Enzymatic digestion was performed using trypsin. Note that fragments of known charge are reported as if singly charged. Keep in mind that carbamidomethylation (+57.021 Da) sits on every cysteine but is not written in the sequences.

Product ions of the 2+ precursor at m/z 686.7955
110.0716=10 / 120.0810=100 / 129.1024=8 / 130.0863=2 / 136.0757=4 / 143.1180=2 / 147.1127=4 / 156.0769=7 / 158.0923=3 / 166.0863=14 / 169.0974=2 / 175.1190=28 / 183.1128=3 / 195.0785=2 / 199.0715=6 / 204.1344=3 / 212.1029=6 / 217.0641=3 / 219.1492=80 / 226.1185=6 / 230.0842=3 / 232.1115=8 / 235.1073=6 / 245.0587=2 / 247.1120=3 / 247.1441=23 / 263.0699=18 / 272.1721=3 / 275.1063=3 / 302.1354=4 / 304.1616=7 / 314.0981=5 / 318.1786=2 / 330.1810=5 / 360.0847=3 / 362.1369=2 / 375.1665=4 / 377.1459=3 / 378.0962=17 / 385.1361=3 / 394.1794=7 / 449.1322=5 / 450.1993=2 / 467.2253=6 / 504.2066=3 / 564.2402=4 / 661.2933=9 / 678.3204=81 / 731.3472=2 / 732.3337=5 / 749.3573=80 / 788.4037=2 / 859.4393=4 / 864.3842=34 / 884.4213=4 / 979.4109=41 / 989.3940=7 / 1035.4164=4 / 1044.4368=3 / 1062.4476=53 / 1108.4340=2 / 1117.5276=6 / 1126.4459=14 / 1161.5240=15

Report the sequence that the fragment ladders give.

The precursor sits at m/z 686.7955 with charge 2+, so the neutral mass is 1371.576 Da.

We read the y series from the C-terminus, starting from water plus a proton (19.018):
y1 175.1190: +156.1012 = R
y2 304.1616: +129.0426 = E
y3 467.2253: +163.0637 = Y
y5 678.3204: +211.0951 = a gap (could be N + P, in either order)
y6 749.3573: +71.0369 = A
y7 864.3842: +115.0269 = D
y8 979.4109: +115.0267 = D
y9 1126.4459: +147.0350 = M(+15.99)
From: last y ion; to: whole peptide (MH+); difference: 246.14 = a gap (could be F + V, in either order)

Starting from a proton (1.007), the b series reads from the N-terminus:
b2 247.1441: +246.1368 = a gap (could be F + V, in either order)
b3 394.1794: +147.0353 = M(+15.99)

The steps fix [gap 246.1368]M(+15.99)DDA[gap 211.0951]YER, where a mass stands for residues that they leave open.

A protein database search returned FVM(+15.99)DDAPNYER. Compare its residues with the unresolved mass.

FV weighs 246.137, for the gap of 246.1368.
PN weighs 211.096, for the gap of 211.0951.
Calculated mass 1371.577 Da; observed 1371.576 Da.

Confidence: secure
Interpreted peaks:
mz,ion
120.0810,Imm-F
136.0757,Imm-Y
158.0923,y1-NH3
169.0974,int. AP
175.1190,y1
212.1029,int. PN
219.1492,a2
247.1120,int. VM(+15.99)
247.1441,b2
263.0699,int. M(+15.99)D
304.1616,y2
330.1810,b3-CH4SO
362.1369,int. VM(+15.99)D
375.1665,int. PNY
378.0962,int. M(+15.99)DD
394.1794,b3
449.1322,int. M(+15.99)DDA
450.1993,y3-NH3
467.2253,y3
504.2066,int. PNYE
564.2402,y4-NH3
661.2933,y5-NH3
678.3204,y5
731.3472,y6-H2O
732.3337,y6-NH3
749.3573,y6
864.3842,y7
979.4109,y8
1062.4476,y9-CH4SO
1108.4340,y9-H2O
1126.4459,y9
1161.5240,y10-CH4SO